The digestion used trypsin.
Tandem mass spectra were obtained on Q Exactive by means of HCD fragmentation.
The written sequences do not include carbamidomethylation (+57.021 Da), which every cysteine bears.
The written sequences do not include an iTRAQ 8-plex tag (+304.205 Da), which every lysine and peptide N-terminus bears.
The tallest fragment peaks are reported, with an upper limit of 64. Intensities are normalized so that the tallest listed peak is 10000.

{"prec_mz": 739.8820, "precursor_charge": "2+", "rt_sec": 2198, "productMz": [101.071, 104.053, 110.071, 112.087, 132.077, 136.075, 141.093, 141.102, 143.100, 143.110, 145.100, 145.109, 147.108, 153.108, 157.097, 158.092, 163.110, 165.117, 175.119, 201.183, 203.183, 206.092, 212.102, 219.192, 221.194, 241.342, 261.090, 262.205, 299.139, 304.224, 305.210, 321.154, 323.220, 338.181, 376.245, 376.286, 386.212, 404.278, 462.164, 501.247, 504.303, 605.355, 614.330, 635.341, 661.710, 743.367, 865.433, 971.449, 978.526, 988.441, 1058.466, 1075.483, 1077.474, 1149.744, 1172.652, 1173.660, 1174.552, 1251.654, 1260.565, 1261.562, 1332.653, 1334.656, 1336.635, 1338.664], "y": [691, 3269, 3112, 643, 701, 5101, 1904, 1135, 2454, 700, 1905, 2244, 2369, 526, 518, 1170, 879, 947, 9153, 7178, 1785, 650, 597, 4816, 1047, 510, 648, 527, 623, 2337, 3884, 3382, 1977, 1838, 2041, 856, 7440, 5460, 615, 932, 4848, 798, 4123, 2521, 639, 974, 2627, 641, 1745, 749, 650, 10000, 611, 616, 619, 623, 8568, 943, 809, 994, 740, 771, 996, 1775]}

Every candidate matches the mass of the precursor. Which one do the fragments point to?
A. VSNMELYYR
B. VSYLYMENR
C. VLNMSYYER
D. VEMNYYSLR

VSNMELYYR, listed as A. Matched b and y ions stand at 11 for A, 4 for B, 3 for C and 3 for D.

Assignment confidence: 99%
Peak annotations:
m/z 1075.483: y8
m/z 175.119: y1
m/z 404.278: b1
m/z 136.075: Y immonium
m/z 614.330: y4
m/z 305.210: whole tag
m/z 321.154: y2-NH3
m/z 104.053: M immonium
m/z 865.433: b5
m/z 338.181: y2
m/z 978.526: b6
m/z 158.092: y1-NH3
m/z 743.367: y5
m/z 501.247: y3
m/z 376.286: a1
m/z 605.355: b3
m/z 988.441: y7
m/z 1058.466: y8-NH3
m/z 112.087: R-NH3 immonium
m/z 462.164: SNME internal